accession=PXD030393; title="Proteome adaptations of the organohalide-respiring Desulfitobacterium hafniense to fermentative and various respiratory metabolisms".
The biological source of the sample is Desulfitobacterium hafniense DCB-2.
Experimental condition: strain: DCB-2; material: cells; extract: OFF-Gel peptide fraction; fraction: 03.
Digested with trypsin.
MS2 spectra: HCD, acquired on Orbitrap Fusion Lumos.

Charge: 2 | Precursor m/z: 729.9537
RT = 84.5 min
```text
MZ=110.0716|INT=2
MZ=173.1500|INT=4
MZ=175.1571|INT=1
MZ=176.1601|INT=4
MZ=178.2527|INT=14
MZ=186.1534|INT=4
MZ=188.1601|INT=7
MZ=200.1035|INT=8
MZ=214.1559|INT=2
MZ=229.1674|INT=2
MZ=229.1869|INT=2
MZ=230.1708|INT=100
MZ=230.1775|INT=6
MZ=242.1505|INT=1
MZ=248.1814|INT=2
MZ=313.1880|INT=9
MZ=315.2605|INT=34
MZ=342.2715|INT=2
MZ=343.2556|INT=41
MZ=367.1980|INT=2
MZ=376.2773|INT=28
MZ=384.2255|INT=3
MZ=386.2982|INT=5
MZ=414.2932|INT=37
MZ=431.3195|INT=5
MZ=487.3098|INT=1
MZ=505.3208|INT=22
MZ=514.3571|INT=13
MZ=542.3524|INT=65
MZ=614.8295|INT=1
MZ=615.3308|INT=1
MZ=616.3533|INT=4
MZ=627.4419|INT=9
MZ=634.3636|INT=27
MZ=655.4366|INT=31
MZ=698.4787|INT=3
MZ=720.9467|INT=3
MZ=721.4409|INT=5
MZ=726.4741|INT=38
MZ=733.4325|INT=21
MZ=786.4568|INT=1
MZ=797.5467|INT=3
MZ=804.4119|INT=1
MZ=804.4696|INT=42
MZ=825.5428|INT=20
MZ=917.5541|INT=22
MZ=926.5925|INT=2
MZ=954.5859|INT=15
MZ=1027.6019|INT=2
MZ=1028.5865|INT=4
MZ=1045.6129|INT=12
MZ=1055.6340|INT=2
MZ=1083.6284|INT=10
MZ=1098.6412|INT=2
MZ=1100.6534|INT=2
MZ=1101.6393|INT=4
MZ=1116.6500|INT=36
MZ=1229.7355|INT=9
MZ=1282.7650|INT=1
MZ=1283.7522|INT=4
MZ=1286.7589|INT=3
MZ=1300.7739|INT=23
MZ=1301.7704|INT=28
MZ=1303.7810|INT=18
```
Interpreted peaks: y1 (376.28) | y2 (505.32) | y3 (634.36) | y4 (733.43) | y5 (804.47) | y6 (917.55) | y7 (1045.61) | y8 (1116.65) | b1 (343.26) | b2 (414.29) | b3 (542.35) | b4 (655.44) | b5 (726.47) | b6 (825.54) | b7 (954.59) | b8 (1083.63) | y2-18 (487.31) | y3-18 (616.35) | y5-18 (786.46) | y7-18 (1027.60) | y7-17 (1028.59) | y8-18 (1098.64) | a1 (315.26) | a2 (386.30) | a3 (514.36) | a4 (627.44) | a5 (698.48) | a6 (797.55) | a7 (926.59) | a8 (1055.63) | precursor-18^2 (720.95) | precursor-17^2 (721.44) | AQ internal (200.10) | QI-28 internal (214.16) | QI internal (242.15) | AQI internal (313.19) | AQIA internal (384.23) | whole tag (230.17)
Sequences that fit: {"[+229.1629]-IAQIAVEEK[+229.1629]": 0.99}
Calculated monoisotopic mass: 1457.8859 Da; Error: +4.7 ppm; Share of listed intensity explained: 82%; Cleavages seen: 8 of 8; Organism: Desulfitobacterium hafniense; Precursor neutral mass: 1457.893 Da; Order not fixed by the main ion series: none